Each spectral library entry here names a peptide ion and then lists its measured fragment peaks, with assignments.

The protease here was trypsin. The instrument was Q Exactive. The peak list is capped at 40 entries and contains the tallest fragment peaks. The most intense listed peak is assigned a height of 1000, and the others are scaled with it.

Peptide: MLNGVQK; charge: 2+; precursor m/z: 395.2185
101.071(59) <imm. Q>, 104.053(734) <imm. M>
127.634(39), 129.102(188) <y(1)-18>
130.086(69) <y(1)-17>, 139.497(54)
147.112(90) <y(1)>, 153.106(28)
160.662(30), 172.071(96) <internal-NG>
172.115(513), 197.278(37)
208.385(45), 217.137(1000) <a(2)>
220.458(36), 228.135(38) <internal-LN>
233.637(31), 240.135(49)
245.132(53) <b(2)>, 248.006(43)
257.161(58) <y(2)-18>, 258.145(69) <y(2)-17>
263.742(45), 271.141(32) <internal-NGV>
275.171(45) <y(2)>, 281.021(38)
300.096(32), 321.133(76)
344.480(127), 370.449(56)
370.501(31), 399.537(56)
431.260(144) <y(4)>, 432.120(56)
468.861(36), 510.267(27)
528.277(112) <y(5)-17>, 545.302(486) <y(5)>
641.361(42) <y(6)-17>, 658.388(192) <y(6)>
How sure: 0.99

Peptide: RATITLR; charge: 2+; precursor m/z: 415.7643
112.087(43) <imm. R-17>, 115.086(39)
116.070(28), 120.081(41)
129.102(278), 130.086(135)
143.117(1000), 147.112(180)
157.108(45) <y(1)-18>, 158.092(77) <y(1)-17>
171.112(154), 175.118(371) <y(1)>
218.150(181), 228.134(41)
321.157(46), 344.481(27)
344.529(37), 370.498(46)
399.569(32), 407.251(89) <parent-17^2>
432.137(28), 442.268(96)
471.221(30), 472.223(30)
473.229(31), 489.302(47)
513.301(67), 525.312(30) <b(5)-18>
531.312(48), 543.323(83) <b(5)>
584.379(52), 603.384(55) <y(5)>
612.370(136), 628.415(52) <a(6)>
641.399(48), 656.407(53) <b(6)>
659.409(255), 674.419(47) <y(6)>
683.410(29), 771.471(28)
How sure: 0.99

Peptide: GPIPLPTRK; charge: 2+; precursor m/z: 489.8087
110.071(96), 117.200(38)
120.080(77), 122.238(46)
127.086(425) <a(2)>, 127.610(59)
129.102(118) <y(1)-18>, 130.086(43) <y(1)-17>
139.473(63), 146.034(49)
147.112(85) <y(1)>, 155.081(1000) <b(2)>
157.133(77), 175.118(62)
183.149(318) <internal-PI-28>, 185.128(45)
197.243(49), 208.353(59)
211.143(130) <internal-PI>, 220.428(62)
233.581(52), 240.171(77) <a(3)>
247.948(39), 263.684(38)
300.042(59), 321.086(93)
344.421(163), 370.407(121)
399.435(95), 400.984(39)
418.994(140), 432.018(54)
501.312(322) <y(4)>, 529.306(45)
549.313(41), 583.353(159)
614.399(47) <y(5)>, 711.451(473) <y(6)>
824.531(39) <y(7)>, 864.420(42)
How sure: 0.99